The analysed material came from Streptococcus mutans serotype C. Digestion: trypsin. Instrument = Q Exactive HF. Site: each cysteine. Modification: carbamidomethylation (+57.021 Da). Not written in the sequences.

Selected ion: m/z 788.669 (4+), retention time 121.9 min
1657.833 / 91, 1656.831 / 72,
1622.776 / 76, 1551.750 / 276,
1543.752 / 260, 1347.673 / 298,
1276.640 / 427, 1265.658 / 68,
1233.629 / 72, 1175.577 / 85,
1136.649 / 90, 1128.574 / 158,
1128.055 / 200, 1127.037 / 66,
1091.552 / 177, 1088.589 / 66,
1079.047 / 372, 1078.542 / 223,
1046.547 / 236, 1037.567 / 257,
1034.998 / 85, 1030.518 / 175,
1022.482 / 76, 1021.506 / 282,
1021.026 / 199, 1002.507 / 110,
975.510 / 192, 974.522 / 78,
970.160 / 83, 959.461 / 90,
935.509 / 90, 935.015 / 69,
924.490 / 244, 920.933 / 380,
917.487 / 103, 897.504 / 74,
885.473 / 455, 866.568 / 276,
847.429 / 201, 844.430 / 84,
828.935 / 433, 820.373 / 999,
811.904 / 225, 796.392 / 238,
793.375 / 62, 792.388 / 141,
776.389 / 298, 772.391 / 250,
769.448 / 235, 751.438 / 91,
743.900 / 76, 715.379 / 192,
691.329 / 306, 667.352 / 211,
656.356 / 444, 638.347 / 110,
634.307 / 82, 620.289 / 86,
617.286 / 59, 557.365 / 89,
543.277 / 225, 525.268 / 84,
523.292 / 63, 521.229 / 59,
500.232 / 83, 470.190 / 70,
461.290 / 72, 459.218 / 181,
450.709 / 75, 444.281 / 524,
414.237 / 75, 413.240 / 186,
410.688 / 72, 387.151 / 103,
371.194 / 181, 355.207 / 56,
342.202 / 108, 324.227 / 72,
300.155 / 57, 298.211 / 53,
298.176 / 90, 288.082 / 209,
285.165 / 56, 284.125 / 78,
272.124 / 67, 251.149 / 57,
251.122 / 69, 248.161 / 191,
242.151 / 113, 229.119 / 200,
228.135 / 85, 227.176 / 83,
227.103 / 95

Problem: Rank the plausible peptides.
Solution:
1) TALQELLQVDGDVLIDYEVLKESGPAHAK - 0.99

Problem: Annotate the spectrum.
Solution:
885.47 → y16^2
656.36 → b6
828.94 → y15^2
1079.05 → y20^2 13C
1543.75 → y14
1037.57 → y10
772.39 → y14^2
924.49 → y9
796.39 → y8
769.45 → b7
543.28 → b5
1078.54 → y20^2
667.35 → y7
288.08 → int DGD
1021.03 → y19^2
371.19 → int LQE
638.35 → b6-18
1002.51 → b28^3
342.20 → int LID
387.15 → int VDGD
1657.83 → y15 13C
751.44 → b7-18
935.51 → y17^2 13C
1136.65 → y11
525.27 → b5-18
414.24 → b4
897.50 → b8
1656.83 → y15
935.02 → y17^2
1265.66 → b12-18
272.12 → int VDG
523.29 → y5
355.21 → y3
Probable second peptide in the scan: AILDLFAAGFATEEETAAEIKR (3+, m/z 789.41): b3 298.21, b4 413.24, y9 1046.55, y11 1276.64, y12 1347.67